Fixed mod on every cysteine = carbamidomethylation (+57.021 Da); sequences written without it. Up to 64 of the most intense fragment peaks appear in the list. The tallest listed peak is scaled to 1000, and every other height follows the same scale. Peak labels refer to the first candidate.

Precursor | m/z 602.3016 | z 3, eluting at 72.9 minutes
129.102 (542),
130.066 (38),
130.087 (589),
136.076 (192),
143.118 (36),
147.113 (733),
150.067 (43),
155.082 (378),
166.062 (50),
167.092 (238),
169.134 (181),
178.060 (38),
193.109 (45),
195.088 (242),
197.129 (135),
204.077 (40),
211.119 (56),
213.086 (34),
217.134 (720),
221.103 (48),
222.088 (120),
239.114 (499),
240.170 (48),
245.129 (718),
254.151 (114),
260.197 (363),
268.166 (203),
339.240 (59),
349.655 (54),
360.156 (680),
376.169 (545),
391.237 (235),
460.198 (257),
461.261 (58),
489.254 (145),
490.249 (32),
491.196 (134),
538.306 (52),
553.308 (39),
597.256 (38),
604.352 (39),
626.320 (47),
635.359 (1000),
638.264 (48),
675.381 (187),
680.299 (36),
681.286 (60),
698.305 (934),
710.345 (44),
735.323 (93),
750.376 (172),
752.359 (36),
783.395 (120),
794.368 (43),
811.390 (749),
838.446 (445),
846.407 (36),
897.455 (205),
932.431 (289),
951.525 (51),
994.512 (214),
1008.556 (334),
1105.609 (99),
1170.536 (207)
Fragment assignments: [(147.113, "y1"), (260.197, "y2"), (391.237, "y3"), (538.306, "y4"), (635.359, "y5"), (897.455, "y7"), (994.512, "y8"), (239.114, "b2"), (698.305, "b6"), (349.655, "b6²⁺"), (811.390, "b7"), (1170.536, "b10"), (129.102, "y1-H2O"), (130.087, "y1-NH3"), (221.103, "b2-H2O"), (680.299, "b6-H2O"), (794.368, "b7-NH3"), (211.119, "a2"), (783.395, "a7"), (213.086, "DP internal"), (217.134, "PF-CO internal"), (245.129, "PF internal"), (360.156, "PFD internal"), (376.169, "PFM internal"), (460.198, "MRGD internal"), (489.254, "PFMI internal"), (491.196, "DPFM internal")]
Ranking: {"THMRGDLPFDPFMIK": "99%"}
PTMs: none | Calculated monoisotopic mass: 1803.8800 Da | Intensity explained: 70% | Bond coverage: 9 of 14 | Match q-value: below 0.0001 | Observed mass: 1803.883 Da | Order taken from the database: T1-H2, M3-D6, F9-D10
Probably mixed in: VPGIYATGWIK (2+), giving b2 197.129, b3 254.151, y6 675.381, y7 838.446, y8 951.525, y9 1008.556, y10 1105.609

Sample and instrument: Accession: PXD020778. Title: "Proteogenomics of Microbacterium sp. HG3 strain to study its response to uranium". Sample origin: Microbacterium sp. The study examines the proteome of Microbacterium sp. HG3 exposed to 10 µM uranyl nitrate compared with unexposed control cultures. Samples were taken 30 min, 4 h and 24 h after exposure, and spectra were searched against a protein database derived from the strain's complete genome. Sample details: strain: HG3. The sample was digested using trypsin. Analysis was carried out on Q Exactive HF.